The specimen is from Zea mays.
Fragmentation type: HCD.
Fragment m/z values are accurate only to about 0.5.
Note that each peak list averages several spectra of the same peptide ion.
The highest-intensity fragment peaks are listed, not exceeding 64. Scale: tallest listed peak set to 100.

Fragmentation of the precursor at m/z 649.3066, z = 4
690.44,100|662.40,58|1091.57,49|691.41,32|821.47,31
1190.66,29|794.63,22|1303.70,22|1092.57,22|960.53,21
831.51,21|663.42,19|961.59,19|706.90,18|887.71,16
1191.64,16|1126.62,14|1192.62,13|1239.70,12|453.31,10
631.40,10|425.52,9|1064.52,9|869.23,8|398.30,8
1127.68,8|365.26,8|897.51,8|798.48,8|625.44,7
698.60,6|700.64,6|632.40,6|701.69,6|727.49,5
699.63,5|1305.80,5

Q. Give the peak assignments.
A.
- y3 +AM(+15.99)K, 365.26
- y5 +EH, 631.40
- y7 +SL, 831.51
- y8 +E, 960.53
- y9 +M, 1091.57
- y10 +V, 1190.66
- y11 +L, 1303.70
- y15^2, 794.63
- y17^2 +GE, 887.71
- b6, 690.44
- b7 +M, 821.47
- b10 +GEG, 1064.52
- y6-NH3, 727.49
- a6, 662.40
- b6 M+1, 691.41
- y9 M+1, 1092.57
- y10 M+1, 1191.64

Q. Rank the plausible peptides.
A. DRDGFVMGEGAGVLVMESLEHAM(+15.99)K, 0.98